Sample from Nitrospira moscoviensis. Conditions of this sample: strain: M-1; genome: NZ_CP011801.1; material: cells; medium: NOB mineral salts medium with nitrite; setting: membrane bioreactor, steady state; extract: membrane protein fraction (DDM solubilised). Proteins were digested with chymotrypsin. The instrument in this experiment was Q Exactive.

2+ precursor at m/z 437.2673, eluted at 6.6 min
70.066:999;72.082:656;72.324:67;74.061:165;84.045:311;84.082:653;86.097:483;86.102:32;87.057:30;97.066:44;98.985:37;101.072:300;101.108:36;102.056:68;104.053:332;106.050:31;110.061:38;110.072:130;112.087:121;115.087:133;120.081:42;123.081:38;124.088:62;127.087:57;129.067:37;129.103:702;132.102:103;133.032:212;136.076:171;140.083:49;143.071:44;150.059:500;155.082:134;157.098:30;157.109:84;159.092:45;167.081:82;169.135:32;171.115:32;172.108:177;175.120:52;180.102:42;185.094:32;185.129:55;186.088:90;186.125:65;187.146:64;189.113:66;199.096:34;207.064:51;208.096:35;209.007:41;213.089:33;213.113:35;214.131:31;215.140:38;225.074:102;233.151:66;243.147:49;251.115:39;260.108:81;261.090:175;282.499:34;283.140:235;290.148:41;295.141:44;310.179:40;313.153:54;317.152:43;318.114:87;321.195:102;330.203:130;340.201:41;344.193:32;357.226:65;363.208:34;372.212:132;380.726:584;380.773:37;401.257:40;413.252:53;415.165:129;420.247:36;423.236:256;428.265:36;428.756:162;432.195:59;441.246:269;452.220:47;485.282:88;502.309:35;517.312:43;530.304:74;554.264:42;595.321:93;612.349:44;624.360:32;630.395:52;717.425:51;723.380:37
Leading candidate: RSLQRTL (90%)
Elemental formula: C36H68N14O11
Theoretical neutral mass: 872.5192 Da
Share of listed intensity explained: 20%
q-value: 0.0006
Protein: Stress-induced protein (NITMOv2_2080, A0A0K2GD28)
Species: Nitrospira moscoviensis
Order taken from the database: none
Peak identities:
132.102 → y1
233.151 → y2
517.312 → y4
630.395 → y5
717.425 → y6
357.226 → b3
485.282 → b4
243.147 → b4(2+)
321.195 → b5(2+)
215.140 → y2-18
340.201 → b3-17
624.360 → b5-17
363.208 → b6-17(2+)
428.265 → precursor-18(2+)
428.756 → precursor-17(2+)
74.061 → imm(T)
84.045 → imm(Q-17)
86.097 → imm(L/I)
101.072 → imm(Q)
112.087 → imm(R-17)